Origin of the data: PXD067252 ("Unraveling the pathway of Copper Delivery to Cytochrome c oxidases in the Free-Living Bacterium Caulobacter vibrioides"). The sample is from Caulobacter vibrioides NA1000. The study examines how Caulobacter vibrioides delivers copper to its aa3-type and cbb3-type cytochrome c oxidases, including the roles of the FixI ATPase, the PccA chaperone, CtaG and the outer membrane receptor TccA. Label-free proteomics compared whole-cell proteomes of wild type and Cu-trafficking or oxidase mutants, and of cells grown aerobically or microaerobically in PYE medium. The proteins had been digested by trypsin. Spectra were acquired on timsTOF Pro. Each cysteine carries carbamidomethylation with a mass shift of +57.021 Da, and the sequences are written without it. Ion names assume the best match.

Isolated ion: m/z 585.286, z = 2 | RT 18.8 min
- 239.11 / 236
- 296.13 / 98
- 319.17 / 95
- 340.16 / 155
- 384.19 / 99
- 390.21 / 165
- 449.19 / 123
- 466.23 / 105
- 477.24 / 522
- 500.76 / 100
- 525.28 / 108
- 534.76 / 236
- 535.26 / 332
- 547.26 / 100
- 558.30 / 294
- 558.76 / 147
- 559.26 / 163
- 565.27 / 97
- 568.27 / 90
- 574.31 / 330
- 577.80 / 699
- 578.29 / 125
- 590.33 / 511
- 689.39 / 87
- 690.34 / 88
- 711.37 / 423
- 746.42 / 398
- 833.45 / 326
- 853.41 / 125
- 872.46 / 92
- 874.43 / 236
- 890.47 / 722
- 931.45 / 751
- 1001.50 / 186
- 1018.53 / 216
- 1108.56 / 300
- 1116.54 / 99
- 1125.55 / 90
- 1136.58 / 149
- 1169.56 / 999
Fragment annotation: 574.31 y4 | 711.37 y5 | 874.43 y6 | 931.45 y7 | 466.23 y7^2+ | 534.76 y8^2+ | 239.11 b2 | 296.13 b3 | 1169.56 precursor
ID: THGYHWNVR [0.99]
Molecular formula: C53H72N18O13
Calculated monoisotopic mass: 1168.5526 Da
Bond coverage: 5 of 8
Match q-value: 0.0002
Neutral mass: 1168.557 Da